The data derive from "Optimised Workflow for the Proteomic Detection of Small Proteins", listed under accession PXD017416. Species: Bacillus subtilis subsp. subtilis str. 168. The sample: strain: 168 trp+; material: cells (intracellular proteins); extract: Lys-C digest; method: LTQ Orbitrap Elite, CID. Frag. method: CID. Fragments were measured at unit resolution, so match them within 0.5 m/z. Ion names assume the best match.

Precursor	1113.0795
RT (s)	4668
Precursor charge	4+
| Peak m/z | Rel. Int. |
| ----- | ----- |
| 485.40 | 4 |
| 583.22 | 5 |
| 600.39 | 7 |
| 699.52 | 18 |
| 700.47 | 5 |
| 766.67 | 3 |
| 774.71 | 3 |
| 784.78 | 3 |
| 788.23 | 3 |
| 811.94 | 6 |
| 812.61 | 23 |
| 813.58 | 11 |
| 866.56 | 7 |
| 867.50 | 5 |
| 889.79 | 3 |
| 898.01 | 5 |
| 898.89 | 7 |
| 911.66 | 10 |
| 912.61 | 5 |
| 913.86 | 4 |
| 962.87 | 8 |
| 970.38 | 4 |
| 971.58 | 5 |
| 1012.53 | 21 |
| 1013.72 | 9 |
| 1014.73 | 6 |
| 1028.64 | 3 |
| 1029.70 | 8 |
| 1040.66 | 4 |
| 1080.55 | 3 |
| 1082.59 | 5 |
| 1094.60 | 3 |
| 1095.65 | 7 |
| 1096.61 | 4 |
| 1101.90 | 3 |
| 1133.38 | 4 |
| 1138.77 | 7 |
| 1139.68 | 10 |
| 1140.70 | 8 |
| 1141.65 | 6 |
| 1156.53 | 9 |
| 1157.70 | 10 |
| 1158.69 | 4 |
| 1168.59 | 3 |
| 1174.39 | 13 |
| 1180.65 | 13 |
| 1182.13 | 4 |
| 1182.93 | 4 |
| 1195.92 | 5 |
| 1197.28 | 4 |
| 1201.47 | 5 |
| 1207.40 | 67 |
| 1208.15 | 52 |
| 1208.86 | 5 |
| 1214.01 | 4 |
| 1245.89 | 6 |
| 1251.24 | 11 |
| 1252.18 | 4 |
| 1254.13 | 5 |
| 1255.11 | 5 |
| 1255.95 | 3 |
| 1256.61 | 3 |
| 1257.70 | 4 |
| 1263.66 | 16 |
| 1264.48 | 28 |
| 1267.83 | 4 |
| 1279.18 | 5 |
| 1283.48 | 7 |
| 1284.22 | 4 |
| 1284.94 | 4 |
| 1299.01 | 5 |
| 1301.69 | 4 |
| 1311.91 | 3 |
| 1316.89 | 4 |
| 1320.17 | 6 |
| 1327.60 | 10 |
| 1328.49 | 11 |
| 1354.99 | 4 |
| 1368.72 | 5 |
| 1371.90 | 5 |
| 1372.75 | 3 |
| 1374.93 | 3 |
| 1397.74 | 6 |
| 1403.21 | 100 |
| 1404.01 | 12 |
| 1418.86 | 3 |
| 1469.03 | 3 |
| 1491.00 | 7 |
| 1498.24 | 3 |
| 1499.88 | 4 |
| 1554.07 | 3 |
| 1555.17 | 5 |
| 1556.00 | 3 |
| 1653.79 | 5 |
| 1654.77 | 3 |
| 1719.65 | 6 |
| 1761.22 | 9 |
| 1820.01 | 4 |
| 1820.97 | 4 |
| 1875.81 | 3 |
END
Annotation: {"485.40": "y4", "600.39": "y5 +D", "699.52": "y6 +V", "812.61": "y7 +L", "911.66": "y8 +V", "1012.53": "y9 +T", "1197.28": "y21++", "1156.53": "b11", "1207.40": "b22++", "1263.66": "b23++ +L", "1327.60": "b24++ +K", "1139.68": "y20++ or b11-NH3", "700.47": "y6 M+1", "813.58": "y7 M+1", "912.61": "y8 M+1", "1013.72": "y9 M+1"}
Likeliest peptide: PETIDQTNASVSQSQQDLIDQ(+0.98)LLKPEVQESLTVLVDQLPK selected as M+1
Chance of being right: 80%
Alternative assignments: another sequence or form, 20%